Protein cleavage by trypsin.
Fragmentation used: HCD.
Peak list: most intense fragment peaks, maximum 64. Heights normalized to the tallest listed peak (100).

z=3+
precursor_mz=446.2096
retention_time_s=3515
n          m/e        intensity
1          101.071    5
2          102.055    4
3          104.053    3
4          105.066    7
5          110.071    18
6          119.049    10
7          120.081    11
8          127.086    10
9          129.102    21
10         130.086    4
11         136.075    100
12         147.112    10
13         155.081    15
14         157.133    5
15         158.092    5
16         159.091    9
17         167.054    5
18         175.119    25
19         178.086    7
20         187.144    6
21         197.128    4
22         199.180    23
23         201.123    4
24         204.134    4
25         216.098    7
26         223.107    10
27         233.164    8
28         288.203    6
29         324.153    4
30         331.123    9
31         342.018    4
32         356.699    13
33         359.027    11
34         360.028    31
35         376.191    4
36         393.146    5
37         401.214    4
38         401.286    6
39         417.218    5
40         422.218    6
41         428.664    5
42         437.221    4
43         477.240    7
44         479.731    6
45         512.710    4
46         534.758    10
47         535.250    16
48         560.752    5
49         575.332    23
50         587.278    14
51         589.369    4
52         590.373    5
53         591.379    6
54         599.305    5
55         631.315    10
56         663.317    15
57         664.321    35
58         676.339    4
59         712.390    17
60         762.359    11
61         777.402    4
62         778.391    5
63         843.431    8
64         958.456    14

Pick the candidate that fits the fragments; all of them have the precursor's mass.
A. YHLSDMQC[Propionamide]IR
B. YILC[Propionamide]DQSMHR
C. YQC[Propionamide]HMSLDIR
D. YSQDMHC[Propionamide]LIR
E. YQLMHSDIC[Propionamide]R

D, YSQDMHC[Propionamide]LIR. Count the b and y ions that match: 3 for A, 2 for B, 3 for C, 11 for D and 3 for E.

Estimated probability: 0.90
Labelled peaks: 175.119 y1, 288.203 y2, 401.286 y3, 575.332 y4, 712.390 y5, 356.699 y5++, 843.431 y6, 422.218 y6++, 958.456 y7, 479.731 y7++, 587.278 y9++, 158.092 y1-NH3, 534.758 y8-H2O++, 535.250 y8-NH3++, 223.107 a2, 216.098 internal SQ, 331.123 internal SQD, 401.214 internal C[Propionamide]LI, 101.071 Imm-Q, 104.053 Imm-M, 110.071 Imm-H, 136.075 Imm-Y